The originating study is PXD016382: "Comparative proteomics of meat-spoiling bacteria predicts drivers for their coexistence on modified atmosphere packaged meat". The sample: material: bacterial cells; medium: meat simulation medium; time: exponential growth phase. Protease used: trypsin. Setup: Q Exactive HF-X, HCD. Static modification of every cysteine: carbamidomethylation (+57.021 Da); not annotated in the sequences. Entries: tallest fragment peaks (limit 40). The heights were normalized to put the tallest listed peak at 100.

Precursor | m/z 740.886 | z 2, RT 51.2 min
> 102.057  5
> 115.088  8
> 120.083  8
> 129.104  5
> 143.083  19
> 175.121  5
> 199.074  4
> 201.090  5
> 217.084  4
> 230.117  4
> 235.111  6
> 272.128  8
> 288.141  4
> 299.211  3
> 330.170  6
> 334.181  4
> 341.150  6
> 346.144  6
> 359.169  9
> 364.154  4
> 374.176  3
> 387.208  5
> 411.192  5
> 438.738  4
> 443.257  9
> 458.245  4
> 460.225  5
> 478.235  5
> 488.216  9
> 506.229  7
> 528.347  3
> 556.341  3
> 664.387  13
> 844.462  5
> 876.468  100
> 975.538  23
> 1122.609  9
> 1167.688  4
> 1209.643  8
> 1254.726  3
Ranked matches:
  AAESFVPDNVLYR, 99%
Modified residues: none
Molecular formula: C67H101N17O21
Bond coverage: 7 of 12
Identified fragments:
102.057 → imm. E
115.088 → a2
120.083 → imm. F
143.083 → b2
175.121 → y1
199.074 → int. ES-H2O
201.090 → int. AE
217.084 → int. ES
235.111 → int. SF
272.128 → b3
334.181 → int. SFV
341.150 → b4-H2O
346.144 → int. ESF-H2O
364.154 → int. ESF
438.738 → y7 2+
478.235 → a5
488.216 → b5-H2O
506.229 → b5
664.387 → y5
876.468 → y7
975.538 → y8
1122.609 → y9
1209.643 → y10